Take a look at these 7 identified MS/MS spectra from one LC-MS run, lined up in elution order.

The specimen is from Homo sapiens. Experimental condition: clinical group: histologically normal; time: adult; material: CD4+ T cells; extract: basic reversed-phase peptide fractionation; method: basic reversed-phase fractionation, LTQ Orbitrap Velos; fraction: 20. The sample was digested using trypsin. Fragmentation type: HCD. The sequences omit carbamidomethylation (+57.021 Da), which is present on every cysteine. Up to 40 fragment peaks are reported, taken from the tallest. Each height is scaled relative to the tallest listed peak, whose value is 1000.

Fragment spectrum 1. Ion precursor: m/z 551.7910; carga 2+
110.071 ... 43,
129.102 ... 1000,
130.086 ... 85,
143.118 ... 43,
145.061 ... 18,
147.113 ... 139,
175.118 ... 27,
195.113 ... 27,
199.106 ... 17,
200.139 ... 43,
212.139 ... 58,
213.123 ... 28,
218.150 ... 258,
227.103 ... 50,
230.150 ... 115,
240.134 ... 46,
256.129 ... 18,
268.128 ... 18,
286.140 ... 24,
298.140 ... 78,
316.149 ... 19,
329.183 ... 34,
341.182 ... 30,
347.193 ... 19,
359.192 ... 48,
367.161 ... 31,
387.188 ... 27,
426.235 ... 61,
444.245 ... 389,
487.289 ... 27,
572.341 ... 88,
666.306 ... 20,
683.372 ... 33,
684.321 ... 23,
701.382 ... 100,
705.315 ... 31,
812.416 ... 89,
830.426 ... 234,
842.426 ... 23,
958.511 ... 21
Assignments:
- y1-H2O, 129.102
- y1-NH3, 130.086
- b1, 145.061
- y1, 147.113
- PE-CO internal, 199.106
- y2-H2O, 200.139
- y2, 218.150
- PE internal, 227.103
- b2-NH3, 256.129
- PEA internal, 298.140
- y3-H2O, 329.183
- y3, 347.193
- KEE internal, 387.188
- y4-H2O, 426.235
- y4, 444.245
- y5, 572.341
- y6-H2O, 683.372
- y6, 701.382
- y7-H2O, 812.416
- y7, 830.426
- y8, 958.511
First choice: (carb)-TKEEKPEAK
Conf.: 99%
Other candidates: none in contention

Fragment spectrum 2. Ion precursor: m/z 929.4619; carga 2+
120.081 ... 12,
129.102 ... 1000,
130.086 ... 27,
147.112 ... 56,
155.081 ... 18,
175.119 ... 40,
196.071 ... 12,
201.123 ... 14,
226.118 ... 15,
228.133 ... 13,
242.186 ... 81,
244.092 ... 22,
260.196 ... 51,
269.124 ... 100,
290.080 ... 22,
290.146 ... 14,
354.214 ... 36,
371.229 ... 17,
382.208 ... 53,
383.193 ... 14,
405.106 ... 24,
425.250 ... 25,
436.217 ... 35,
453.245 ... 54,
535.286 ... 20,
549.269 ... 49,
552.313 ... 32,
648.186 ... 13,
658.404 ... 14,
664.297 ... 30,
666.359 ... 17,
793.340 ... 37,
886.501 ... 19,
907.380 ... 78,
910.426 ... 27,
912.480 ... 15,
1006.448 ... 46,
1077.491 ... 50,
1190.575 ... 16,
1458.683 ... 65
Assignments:
- y1-H2O, 129.102
- y1-NH3, 130.086
- y1, 147.112
- y2-H2O, 242.186
- y2, 260.196
- PGN internal, 269.124
- y3-H2O, 371.229
- b3-H2O, 382.208
- b3-NH3, 383.193
- EDC internal, 405.106
- PGNLA internal, 453.245
- y4, 549.269
- PGNLAV internal, 552.313
- y5, 664.297
- y6, 793.340
- y7, 907.380
- y8, 1006.448
- y9, 1077.491
- y10, 1190.575
- y13, 1458.683
First choice: (carb)-DLKPGNLAVNEDCELK
Conf.: 99%
Other candidates: none in contention

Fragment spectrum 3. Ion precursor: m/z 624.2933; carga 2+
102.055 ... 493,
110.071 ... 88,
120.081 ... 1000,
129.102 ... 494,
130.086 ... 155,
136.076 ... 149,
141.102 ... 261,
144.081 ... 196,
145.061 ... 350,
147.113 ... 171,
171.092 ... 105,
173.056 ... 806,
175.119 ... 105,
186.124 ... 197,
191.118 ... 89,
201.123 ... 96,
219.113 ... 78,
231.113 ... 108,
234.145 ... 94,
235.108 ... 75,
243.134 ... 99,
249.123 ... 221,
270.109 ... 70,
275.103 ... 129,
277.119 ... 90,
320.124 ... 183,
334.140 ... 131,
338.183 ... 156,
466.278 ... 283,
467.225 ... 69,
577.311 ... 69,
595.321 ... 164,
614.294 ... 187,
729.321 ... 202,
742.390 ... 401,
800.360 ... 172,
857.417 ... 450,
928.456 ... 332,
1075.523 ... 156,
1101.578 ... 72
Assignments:
- immonium E, 102.055
- immonium F, 120.081
- y1-H2O, 129.102
- y1-NH3, 130.086
- immonium Y, 136.076
- a1, 145.061
- y1, 147.113
- b1, 173.056
- FA-CO internal, 191.118
- FA internal, 219.113
- FE-CO internal, 249.123
- FE internal, 277.119
- b2, 320.124
- FAD internal, 334.140
- y3, 466.278
- y4-H2O, 577.311
- y4, 595.321
- y5, 742.390
- y6, 857.417
- y7, 928.456
- y8, 1075.523
First choice: (carb)-EFADFEYRK
Conf.: 99%
Other candidates: none in contention

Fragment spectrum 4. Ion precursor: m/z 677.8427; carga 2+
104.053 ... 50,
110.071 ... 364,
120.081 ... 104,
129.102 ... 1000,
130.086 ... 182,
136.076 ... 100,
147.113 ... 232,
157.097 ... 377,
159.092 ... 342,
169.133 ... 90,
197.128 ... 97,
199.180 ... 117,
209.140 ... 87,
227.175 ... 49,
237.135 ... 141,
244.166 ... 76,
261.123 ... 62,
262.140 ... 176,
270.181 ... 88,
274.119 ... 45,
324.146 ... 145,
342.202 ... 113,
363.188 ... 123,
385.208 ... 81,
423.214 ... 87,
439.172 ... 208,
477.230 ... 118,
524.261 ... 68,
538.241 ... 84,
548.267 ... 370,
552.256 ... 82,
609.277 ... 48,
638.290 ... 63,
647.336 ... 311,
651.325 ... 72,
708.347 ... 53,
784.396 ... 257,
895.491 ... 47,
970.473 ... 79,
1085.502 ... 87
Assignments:
- immonium H, 110.071
- a1, 129.102
- y1-NH3, 130.086
- y1, 147.113
- b1, 157.097
- immonium W, 159.092
- HV-CO internal, 209.140
- HV internal, 237.135
- y2, 262.140
- b2, 270.181
- WH internal, 324.146
- y3, 363.188
- b3, 385.208
- WHV internal, 423.214
- DWH internal, 439.172
- y4, 477.230
- DWHV internal, 538.241
- y5, 548.267
- LDWH internal, 552.256
- y6, 647.336
- b5, 708.347
- y7, 784.396
- y8, 970.473
- y9, 1085.502
First choice: (carb)-ILDWHVANTDK
Conf.: 99%
Other candidates: none in contention

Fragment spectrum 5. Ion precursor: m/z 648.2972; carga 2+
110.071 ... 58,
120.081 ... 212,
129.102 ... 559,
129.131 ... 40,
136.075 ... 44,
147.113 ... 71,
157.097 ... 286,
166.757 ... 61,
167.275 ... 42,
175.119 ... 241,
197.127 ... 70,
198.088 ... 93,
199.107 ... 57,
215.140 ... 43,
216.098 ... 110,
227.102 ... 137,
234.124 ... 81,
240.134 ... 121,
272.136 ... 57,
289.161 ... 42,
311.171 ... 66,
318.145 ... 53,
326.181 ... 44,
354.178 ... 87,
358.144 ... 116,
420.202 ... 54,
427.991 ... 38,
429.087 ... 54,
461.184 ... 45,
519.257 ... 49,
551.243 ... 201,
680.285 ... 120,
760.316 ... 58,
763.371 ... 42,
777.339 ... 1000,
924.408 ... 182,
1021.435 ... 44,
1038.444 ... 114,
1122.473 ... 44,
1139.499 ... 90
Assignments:
- immonium F, 120.081
- a1, 129.102
- b1, 157.097
- y1, 175.119
- TN-H2O internal, 198.088
- PE-CO internal, 199.107
- TN internal, 216.098
- PE internal, 227.102
- b2-H2O, 240.134
- y2-NH3, 272.136
- y2, 289.161
- b3-H2O, 354.178
- PEM internal, 358.144
- y3, 420.202
- b4, 519.257
- y4, 551.243
- y5, 680.285
- y6-NH3, 760.316
- y6, 777.339
- y7, 924.408
- y8, 1038.444
- y9-NH3, 1122.473
- y9, 1139.499
First choice: (carb)-LTNFPEMMNR
Conf.: 99%
Other candidates: none in contention

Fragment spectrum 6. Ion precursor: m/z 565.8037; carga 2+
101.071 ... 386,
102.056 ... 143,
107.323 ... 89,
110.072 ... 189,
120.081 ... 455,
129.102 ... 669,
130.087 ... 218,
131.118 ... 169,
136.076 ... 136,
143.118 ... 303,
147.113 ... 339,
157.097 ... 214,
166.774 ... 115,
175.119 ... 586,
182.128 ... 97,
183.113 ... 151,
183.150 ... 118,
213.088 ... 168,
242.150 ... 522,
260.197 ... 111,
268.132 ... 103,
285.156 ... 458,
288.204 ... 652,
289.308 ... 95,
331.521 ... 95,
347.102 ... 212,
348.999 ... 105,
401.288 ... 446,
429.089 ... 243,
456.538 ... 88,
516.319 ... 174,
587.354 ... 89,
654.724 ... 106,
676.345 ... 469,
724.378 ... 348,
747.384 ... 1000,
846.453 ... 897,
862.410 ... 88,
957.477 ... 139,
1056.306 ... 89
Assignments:
- immonium Q, 101.071
- a1, 129.102
- b1, 157.097
- y1, 175.119
- b2-NH3, 268.132
- b2, 285.156
- y2, 288.204
- ACD internal, 347.102
- y3, 401.288
- y4, 516.319
- y5, 676.345
- y6, 747.384
- y7, 846.453
- y8-NH3, 957.477
First choice: (carb)-LQVACDLLR
Conf.: 99%
Other candidates: none in contention

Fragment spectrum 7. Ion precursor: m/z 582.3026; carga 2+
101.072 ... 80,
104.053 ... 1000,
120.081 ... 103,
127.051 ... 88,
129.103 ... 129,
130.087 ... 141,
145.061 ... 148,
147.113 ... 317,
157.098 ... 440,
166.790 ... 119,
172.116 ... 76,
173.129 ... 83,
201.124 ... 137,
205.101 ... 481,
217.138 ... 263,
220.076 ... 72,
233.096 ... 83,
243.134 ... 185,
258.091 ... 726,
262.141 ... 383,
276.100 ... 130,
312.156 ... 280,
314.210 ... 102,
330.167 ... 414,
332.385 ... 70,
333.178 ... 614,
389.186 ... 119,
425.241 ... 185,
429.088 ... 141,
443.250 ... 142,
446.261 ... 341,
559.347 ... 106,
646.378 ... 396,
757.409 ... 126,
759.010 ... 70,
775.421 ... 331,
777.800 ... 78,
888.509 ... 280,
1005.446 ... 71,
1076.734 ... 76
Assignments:
- immonium M, 104.053
- y1-H2O, 129.103
- y1-NH3, 130.087
- b1, 145.061
- y1, 147.113
- SL-CO internal, 173.129
- SL internal, 201.124
- LE internal, 243.134
- b2-H2O, 258.091
- y2, 262.141
- b2, 276.100
- LES-H2O internal, 312.156
- SLI internal, 314.210
- LES internal, 330.167
- y3, 333.178
- b3, 389.186
- LESL internal, 443.250
- y4, 446.261
- y5, 559.347
- y6, 646.378
- y7-H2O, 757.409
- y7, 775.421
- y8, 888.509
First choice: (carb)-TMLESLIADK
Conf.: 99%
Other candidates: none in contention